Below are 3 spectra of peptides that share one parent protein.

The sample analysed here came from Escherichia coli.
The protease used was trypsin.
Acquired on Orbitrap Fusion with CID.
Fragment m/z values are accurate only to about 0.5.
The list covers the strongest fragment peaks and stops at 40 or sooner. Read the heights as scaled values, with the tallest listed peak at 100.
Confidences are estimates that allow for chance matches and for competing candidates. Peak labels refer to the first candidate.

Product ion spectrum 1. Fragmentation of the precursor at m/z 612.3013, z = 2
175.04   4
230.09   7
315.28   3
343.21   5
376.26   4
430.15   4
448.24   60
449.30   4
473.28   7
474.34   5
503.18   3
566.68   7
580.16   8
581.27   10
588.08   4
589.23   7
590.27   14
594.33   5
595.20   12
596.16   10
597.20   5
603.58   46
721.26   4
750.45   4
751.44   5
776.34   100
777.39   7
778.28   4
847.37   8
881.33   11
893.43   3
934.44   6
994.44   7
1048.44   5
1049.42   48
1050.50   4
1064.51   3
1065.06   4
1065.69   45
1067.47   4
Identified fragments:
175.04  y1+
315.28  a1+
343.21  b1+
430.15  y4-H2O+
448.24  y4+
449.30  y4+ 13C
503.18  b2+
603.58  prec-H2O++
721.26  y7+
776.34  b5+
777.39  b5+ 13C
847.37  b6+
881.33  y8+
934.44  b7+
1049.42  b8+
1050.50  b8+ 13C
Possible sequences:
#1 (+229.16)-LC(+57.02)TGDASDR (confidence 0.99)

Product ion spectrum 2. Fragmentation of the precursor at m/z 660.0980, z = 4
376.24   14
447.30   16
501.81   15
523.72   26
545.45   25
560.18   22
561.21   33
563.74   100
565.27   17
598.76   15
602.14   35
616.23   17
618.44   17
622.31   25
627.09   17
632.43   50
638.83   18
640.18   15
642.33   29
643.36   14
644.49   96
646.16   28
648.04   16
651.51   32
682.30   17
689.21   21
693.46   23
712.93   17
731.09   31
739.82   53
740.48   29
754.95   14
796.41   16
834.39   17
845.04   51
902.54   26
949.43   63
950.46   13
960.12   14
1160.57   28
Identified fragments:
376.24  y1+
447.30  y2+
560.18  y3+
563.74  y13+++
602.14  y14+++
638.83  y9++
682.30  y10++
689.21  y4+
693.46  b17+++
731.09  b18+++
739.82  y11++
796.41  y12++
834.39  b6+
845.04  y13++
902.54  y14++
949.43  b7+
950.46  b7+ 13C
960.12  y15++
Possible sequences:
#1 (+229.16)-MVGTTDDPIDSLEHHAEIAK(+229.16) (confidence 0.99)

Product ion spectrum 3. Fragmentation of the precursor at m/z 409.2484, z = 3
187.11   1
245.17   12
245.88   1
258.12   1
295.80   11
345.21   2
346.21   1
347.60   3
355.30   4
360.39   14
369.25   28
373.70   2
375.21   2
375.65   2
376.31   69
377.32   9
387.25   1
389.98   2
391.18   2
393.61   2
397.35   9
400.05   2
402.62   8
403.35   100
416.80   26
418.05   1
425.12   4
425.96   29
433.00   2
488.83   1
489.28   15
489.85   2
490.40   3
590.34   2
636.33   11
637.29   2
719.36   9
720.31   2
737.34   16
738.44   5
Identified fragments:
245.17  y2++ or b3++
295.80  y3++
345.21  b1+
360.39  b5-H2O++ or y4-H2O++
369.25  y4++ or b5++
376.31  y1+
377.32  y1+ 13C
403.35  prec-H2O+++
416.80  b6-H2O++
425.96  b6++
489.28  b3+ or y2+
636.33  b4+
637.29  b4+ 13C
719.36  b5-H2O+
720.31  b5-H2O+ 13C
737.34  b5+
738.44  b5+ 13C
Possible sequences:
#1 (+229.16)-DGSFTIK(+229.16) (confidence 0.99)

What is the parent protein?
Uronate isomerase (uxaC, Q8XAI7).

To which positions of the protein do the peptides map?
LCTGDASDR (74-82), MVGTTDDPIDSLEHHAEIAK (153-172), DGSFTIK (173-179).

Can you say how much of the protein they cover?
They account for 36 of the protein's 470 residues (8%).